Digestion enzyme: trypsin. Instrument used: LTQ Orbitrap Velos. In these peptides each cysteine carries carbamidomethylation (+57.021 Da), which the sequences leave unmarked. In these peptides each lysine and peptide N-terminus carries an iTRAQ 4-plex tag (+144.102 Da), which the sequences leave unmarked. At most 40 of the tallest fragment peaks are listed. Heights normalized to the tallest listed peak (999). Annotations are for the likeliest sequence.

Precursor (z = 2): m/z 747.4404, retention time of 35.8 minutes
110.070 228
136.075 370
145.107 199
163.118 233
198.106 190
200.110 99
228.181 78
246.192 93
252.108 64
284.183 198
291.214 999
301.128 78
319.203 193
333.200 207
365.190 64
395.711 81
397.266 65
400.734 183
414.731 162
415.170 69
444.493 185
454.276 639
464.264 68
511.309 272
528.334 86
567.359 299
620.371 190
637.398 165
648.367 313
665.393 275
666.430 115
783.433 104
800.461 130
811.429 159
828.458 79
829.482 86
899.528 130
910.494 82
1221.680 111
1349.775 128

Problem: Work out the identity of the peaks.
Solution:
y1 291.214
y2 454.276
y3 567.359
y4 666.430
y5 829.482
b3 528.334
b4 665.393
b4(2+) 333.200
b5 828.458
b5(2+) 414.731
b6(2+) 464.264
b2-NH3 397.266
b3-NH3 511.309
b4-NH3 648.367
b5-NH3 811.429
b6-NH3 910.494
a4 637.398
a5 800.461
int. NH 252.108
int. HY 301.128
int. LNH 365.190
int. NHY 415.170
immonium H 110.070
immonium Y 136.075
intact tag 145.107

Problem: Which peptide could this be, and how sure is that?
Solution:
1. RLNHYVLYK (0.99)

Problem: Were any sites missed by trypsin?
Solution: Missed cleavage count: 1; located after R1.